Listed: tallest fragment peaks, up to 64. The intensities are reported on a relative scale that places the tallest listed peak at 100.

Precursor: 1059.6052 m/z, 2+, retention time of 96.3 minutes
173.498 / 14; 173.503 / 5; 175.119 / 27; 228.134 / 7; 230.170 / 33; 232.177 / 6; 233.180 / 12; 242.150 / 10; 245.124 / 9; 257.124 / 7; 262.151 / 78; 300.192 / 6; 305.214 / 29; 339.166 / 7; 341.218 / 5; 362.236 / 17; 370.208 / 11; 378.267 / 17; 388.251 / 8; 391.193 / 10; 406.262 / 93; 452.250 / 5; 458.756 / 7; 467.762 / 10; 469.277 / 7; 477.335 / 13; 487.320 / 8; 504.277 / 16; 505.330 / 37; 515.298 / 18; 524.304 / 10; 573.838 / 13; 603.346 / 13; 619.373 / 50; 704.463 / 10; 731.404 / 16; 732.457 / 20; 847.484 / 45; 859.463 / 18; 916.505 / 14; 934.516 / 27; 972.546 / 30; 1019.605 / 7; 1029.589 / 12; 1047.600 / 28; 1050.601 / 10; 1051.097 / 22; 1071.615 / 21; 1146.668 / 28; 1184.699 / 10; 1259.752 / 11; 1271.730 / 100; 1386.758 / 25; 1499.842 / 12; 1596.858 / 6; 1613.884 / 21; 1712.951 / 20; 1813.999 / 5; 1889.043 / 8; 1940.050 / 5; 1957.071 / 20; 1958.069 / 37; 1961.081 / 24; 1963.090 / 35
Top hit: (+304.21)-TVNLDSLVLQQVLESR 99%
PTMs: a TMTpro tag on the N-terminus | Molecular formula: C86[13C]7H161N23[15N]2O30 | Error: -2.7 ppm | Matched intensity: 76% | Bonds covered: 15 of 15 | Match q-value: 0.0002 | Protein match: Gasdermin E (Gsdme, F1MAG0) | Protein positions: 136-151 | Stretches of unproven order: none
Annotation: 175.119 = y1 +R, 262.151 = y2 +S, 391.193 = y3 +E, 504.277 = y4 +L, 603.346 = y5 +V, 731.404 = y6 +Q, 859.463 = y7 +Q, 972.546 = y8 +L, 1071.615 = y9 +V, 1184.699 = y10 +L, 1271.730 = y11 +S, 1386.758 = y12 +D, 1499.842 = y13 +L, 1613.884 = y14 +N, 1712.951 = y15 +V, 406.262 = b1 +(+304.21)-T, 505.330 = b2 +V, 619.373 = b3 +N, 732.457 = b4 +L, 847.484 = b5 +D, 934.516 = b6 +S, 1047.600 = b7 +L, 1146.668 = b8 +V, 1259.752 = b9 +L, 245.124 = y2-NH3, 1596.858 = y14-NH3, 487.320 = b2-H2O, 916.505 = b6-H2O, 1029.589 = b7-H2O, 378.267 = a1, 477.335 = a2, 704.463 = a4, 1019.605 = a7, 1050.601 = p-H2O++, 1051.097 = p-NH3++, 228.134 = int(NL), 242.150 = int(LQ), 257.124 = int(QQ), 300.192 = int(SLV), 341.218 = int(VLQ), 370.208 = int(LQQ), 469.277 = int(VLQQ), 305.214 = intact tag

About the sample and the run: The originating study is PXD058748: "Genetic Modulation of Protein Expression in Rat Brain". The sample originates from Rattus norvegicus. Recorded for this sample: material: whole brain. Protease: trypsin. For these measurements the instrument was Orbitrap Fusion and fragmentation was done by HCD.